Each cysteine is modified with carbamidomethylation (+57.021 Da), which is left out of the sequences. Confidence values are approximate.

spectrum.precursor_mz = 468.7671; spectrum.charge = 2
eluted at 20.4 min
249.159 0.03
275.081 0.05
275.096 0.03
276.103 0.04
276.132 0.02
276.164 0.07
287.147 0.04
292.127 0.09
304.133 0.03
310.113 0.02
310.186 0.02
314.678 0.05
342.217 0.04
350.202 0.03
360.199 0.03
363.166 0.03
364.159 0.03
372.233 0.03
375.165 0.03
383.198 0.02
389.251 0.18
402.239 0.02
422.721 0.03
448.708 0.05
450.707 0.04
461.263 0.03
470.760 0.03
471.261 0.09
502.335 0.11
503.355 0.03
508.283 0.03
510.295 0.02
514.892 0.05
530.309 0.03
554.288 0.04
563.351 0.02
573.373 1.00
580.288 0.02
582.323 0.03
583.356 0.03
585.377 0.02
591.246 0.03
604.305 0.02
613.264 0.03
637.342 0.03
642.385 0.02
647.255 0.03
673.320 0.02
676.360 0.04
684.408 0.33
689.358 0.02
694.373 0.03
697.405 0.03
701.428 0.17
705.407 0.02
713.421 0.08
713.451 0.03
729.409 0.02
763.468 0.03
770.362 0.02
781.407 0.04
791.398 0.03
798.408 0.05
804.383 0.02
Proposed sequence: EFSAILTR [likely]
Measured neutral mass: 935.520 Da
Fragment annotation: 276.164 (y2) | 389.251 (y3) | 502.335 (y4) | 573.373 (y5) | 642.385 (y6-H2O)

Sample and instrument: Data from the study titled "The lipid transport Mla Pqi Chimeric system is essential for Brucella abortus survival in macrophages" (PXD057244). Material from Brucella abortus was analysed. Proteins were proteolysed with trypsin. Instrument: timsTOF Pro.